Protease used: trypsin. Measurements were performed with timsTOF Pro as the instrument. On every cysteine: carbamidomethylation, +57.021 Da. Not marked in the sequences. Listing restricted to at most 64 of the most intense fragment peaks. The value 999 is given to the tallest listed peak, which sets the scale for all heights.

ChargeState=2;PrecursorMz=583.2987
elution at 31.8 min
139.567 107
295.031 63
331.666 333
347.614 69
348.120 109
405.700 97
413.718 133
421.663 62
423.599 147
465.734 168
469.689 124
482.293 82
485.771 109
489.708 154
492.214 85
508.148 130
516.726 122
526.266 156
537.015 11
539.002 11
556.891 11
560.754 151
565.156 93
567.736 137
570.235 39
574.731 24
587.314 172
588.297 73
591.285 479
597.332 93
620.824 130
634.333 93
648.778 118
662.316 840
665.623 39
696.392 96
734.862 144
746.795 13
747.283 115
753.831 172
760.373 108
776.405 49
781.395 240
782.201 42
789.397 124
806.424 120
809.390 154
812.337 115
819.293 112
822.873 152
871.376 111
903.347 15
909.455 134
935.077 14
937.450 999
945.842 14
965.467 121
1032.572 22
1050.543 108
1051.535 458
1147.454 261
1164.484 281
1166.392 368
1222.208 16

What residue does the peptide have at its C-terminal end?
Proline, i.e. P.

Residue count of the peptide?
Length: 11 residues.

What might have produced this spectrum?
1. HGEPAVAFQIP	95%

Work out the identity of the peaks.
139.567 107 [unassigned]
295.031 63 [unassigned]
331.666 333 [b7++]
347.614 69 [unassigned]
348.120 109 [unassigned]
405.700 97 [unassigned]
413.718 133 [unassigned]
421.663 62 [unassigned]
423.599 147 [unassigned]
465.734 168 [unassigned]
469.689 124 [unassigned]
482.293 82 [unassigned]
485.771 109 [unassigned]
489.708 154 [unassigned]
492.214 85 [b5]
508.148 130 [unassigned]
516.726 122 [unassigned]
526.266 156 [unassigned]
537.015 11 [unassigned]
539.002 11 [unassigned]
556.891 11 [unassigned]
560.754 151 [unassigned]
565.156 93 [unassigned]
567.736 137 [unassigned]
570.235 39 [unassigned]
574.731 24 [unassigned]
587.314 172 [unassigned]
588.297 73 [unassigned]
591.285 479 [b6]
597.332 93 [unassigned]
620.824 130 [unassigned]
634.333 93 [unassigned]
648.778 118 [unassigned]
662.316 840 [b7]
665.623 39 [unassigned]
696.392 96 [unassigned]
734.862 144 [unassigned]
746.795 13 [unassigned]
747.283 115 [unassigned]
753.831 172 [unassigned]
760.373 108 [unassigned]
776.405 49 [unassigned]
781.395 240 [a8]
782.201 42 [unassigned]
789.397 124 [unassigned]
806.424 120 [unassigned]
809.390 154 [b8]
812.337 115 [unassigned]
819.293 112 [unassigned]
822.873 152 [unassigned]
871.376 111 [unassigned]
903.347 15 [unassigned]
909.455 134 [a9]
935.077 14 [unassigned]
937.450 999 [b9]
945.842 14 [unassigned]
965.467 121 [unassigned]
1032.572 22 [unassigned]
1050.543 108 [b10]
1051.535 458 [unassigned]
1147.454 261 [unassigned]
1164.484 281 [unassigned]
1166.392 368 [unassigned]
1222.208 16 [unassigned]

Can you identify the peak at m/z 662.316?
The peak at m/z 662.316 belongs to b7, i.e. the first 7 residues (HGEPAVA), charge 1+.

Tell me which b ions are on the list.
b5, b6, b7, b8, b9 and b10.